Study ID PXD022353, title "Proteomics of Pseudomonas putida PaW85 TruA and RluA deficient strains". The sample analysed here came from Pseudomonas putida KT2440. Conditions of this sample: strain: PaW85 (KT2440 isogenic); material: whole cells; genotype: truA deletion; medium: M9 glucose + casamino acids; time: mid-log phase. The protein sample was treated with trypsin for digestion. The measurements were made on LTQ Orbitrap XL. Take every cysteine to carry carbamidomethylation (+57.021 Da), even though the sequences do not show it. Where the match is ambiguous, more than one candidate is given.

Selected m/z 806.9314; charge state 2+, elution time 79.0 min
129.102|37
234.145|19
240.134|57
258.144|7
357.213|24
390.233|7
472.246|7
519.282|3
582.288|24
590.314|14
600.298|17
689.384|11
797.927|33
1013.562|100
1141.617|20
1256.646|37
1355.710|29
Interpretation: EKVDGAPQVVAEGVSK
Conf.: very strong
Explained intensity: 98%; Bonds covered: 9 of 15; From protein: Large ribosomal subunit protein bL12 (rplL, P0A157); Organism: Pseudomonas putida
Ion assignments: [(129.102, "y1-H2O"), (234.145, "y2"), (240.134, "b2-H2O"), (258.144, "b2"), (357.213, "b3"), (390.233, "y4"), (519.282, "y5"), (582.288, "b6-H2O"), (590.314, "y6"), (600.298, "b6"), (689.384, "y7"), (797.927, "precursor-H2O^2"), (1013.562, "y10"), (1141.617, "y12"), (1256.646, "y13"), (1355.710, "y14")]